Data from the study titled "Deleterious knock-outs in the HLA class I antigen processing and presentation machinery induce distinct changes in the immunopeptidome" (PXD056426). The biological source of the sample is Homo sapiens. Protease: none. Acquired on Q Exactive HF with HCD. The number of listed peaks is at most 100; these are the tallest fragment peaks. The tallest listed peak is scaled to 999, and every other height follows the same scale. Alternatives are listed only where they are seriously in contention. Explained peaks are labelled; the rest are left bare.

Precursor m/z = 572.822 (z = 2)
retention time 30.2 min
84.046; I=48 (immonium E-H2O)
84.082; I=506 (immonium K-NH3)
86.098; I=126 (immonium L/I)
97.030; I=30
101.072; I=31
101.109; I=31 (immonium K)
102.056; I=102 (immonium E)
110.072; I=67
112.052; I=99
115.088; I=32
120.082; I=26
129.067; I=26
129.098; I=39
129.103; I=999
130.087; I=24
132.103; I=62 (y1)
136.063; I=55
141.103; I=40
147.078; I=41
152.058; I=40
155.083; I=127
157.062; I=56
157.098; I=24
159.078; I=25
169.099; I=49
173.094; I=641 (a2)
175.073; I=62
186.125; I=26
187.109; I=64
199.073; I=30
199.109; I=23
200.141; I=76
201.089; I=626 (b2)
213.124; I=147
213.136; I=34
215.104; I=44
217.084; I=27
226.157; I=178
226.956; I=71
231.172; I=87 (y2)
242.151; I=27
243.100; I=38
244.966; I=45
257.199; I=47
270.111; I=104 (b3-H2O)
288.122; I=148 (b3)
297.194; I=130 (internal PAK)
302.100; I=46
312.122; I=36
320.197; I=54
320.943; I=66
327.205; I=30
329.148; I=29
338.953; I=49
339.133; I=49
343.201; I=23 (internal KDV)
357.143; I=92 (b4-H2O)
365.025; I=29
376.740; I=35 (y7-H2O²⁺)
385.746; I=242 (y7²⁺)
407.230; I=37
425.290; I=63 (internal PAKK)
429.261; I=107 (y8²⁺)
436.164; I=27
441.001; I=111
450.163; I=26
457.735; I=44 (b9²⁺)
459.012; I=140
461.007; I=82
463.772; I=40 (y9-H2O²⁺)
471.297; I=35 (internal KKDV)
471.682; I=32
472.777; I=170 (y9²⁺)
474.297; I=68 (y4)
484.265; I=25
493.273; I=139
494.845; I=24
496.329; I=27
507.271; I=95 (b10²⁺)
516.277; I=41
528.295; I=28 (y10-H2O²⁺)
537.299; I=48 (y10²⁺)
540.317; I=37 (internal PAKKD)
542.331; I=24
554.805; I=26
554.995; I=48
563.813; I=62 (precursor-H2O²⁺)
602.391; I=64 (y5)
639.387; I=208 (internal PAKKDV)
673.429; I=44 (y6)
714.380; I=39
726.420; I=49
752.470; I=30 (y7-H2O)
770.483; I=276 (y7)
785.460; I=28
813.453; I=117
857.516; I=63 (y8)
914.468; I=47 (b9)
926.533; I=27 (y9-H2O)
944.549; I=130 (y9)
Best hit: AESSPAKKDVL, probability 99%
Theoretical neutral mass: 1143.6136 Da | Matched intensity: 53% | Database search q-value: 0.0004 | Order not shown by the fragments: K8-D9